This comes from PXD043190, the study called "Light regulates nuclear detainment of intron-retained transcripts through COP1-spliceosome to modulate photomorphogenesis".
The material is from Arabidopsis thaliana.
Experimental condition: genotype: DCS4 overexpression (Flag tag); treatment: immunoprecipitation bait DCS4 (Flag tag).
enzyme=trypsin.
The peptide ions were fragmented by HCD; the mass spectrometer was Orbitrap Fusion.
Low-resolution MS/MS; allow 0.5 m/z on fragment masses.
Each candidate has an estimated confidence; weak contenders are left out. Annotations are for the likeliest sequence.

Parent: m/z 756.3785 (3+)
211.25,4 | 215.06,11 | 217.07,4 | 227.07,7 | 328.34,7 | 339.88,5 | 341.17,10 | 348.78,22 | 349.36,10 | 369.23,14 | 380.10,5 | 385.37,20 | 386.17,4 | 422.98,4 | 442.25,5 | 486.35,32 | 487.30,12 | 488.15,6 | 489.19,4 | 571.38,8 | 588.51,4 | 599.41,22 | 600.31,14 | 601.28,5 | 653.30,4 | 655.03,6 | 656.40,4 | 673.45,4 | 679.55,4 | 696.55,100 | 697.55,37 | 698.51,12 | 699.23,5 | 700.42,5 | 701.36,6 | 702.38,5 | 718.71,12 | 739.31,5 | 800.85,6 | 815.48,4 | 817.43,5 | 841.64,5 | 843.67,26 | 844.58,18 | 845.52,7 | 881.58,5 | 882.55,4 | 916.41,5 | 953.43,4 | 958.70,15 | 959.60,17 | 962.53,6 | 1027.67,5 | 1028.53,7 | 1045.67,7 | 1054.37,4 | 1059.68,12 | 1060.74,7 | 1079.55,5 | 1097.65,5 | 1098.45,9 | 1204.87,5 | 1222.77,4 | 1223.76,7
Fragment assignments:
* 696.55 = y6
* 697.55 = y6 iso1
* 486.35 = y4
* 843.67 = y7
* 348.78 = y6^2
* 599.41 = y5
* 385.37 = y3
* 844.58 = y7 iso1
* 958.70 = y8
* 1059.68 = y9
* 487.30 = y4 iso1
* 215.06 = b2
* 1060.74 = y9 iso1
* 1045.67 = b9
* 328.34 = b3
* 916.41 = b8
* 1222.77 = y10
* 815.48 = b7
* 679.55 = y6-NH3
Match: VDIPENFTEYTDFPITPIR
Reliability: 99%
Modified residues: none
Explained intensity: 56%
Backbone bonds with an ion: 12 of 18
Stretches of unproven order: V1-D2, P4-F7, P17-R19